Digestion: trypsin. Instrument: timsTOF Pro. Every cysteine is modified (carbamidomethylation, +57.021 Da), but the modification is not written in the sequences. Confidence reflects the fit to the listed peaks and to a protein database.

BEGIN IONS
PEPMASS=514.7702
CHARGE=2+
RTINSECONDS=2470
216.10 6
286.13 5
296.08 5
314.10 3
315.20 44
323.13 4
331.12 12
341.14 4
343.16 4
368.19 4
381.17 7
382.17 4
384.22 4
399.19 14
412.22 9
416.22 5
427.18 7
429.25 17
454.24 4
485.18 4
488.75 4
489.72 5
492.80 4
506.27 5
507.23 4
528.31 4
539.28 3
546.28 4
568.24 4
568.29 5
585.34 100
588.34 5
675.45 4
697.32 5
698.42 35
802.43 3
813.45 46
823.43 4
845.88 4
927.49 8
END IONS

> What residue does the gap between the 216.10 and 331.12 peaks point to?
The gap comes to 115.02. The residue that fits is aspartate (D), residue mass 115.03.

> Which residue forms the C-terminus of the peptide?
Lysine, written K.

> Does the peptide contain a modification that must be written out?
No modifications to list.

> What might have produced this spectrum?
TNDLGVNPAK - high

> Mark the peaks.
216.10 (b2), 314.10 (b3-NH3), 315.20 (y3), 331.12 (b3), 343.16 (NDL internal), 384.22 (LGVN internal), 412.22 (y4-NH3), 427.18 (b4-NH3), 429.25 (y4), 528.31 (y5), 585.34 (y6), 697.32 (b7-NH3), 698.42 (y7), 813.45 (y8), 927.49 (y9)